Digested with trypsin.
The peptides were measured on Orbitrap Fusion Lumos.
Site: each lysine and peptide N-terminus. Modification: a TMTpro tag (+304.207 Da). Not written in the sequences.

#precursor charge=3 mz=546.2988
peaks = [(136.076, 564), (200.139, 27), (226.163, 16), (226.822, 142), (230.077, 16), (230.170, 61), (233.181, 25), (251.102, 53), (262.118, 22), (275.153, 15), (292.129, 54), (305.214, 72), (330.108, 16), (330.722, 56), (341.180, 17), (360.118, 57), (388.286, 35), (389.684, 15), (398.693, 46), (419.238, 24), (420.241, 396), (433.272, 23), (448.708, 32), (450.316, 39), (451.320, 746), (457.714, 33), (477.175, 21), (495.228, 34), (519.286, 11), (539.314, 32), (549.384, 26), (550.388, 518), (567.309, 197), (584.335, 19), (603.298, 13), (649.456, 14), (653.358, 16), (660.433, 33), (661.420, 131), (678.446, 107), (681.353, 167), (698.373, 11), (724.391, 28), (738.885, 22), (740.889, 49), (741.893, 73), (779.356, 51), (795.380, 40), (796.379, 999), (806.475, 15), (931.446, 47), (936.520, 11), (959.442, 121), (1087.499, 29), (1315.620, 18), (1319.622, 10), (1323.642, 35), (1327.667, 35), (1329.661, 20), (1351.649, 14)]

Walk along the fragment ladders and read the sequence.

Converting the precursor at m/z 546.2988 (3+) to neutral mass gives 1635.875 Da.

y series, read from the C-terminus, beginning at water plus a proton (19.018):
y1 451.320: +432.302 = K(+304.21)
y2 550.388: +99.068 = V
y3 678.446: +128.058 = Q
Step from the last y ion to MH+: 958.44 = an open gap

We read the b series from the N-terminus, starting from a proton (1.007):
b1 420.241: +419.234 = D with the terminal +304.21
b2 567.309: +147.068 = F
b3 681.353: +114.044 = N
b4 796.379: +115.026 = D
b5 959.442: +163.063 = Y
b6 1087.499: +128.057 = Q
From the last b ion to the whole peptide (MH+ - H2O): 531.37 = possibly K(+304.21) + V

So the match is DFNDYQVK, and its mass works out to 1635.875 Da.

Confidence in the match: firm
Peaks accounted for: Y immonium (136.076); y1^2+ (226.163); ND internal (230.077); FN internal (262.118); YQ internal (292.129); tag ion (305.214); b1 (420.241); y1 (451.320); a2 (539.314); y2 (550.388); b2 (567.309); a3 (653.358); y3-18 (660.433); y3-17 (661.420); y3 (678.446); b3 (681.353); b4-17 (779.356); b4 (796.379); a5 (931.446); b5 (959.442); b6 (1087.499)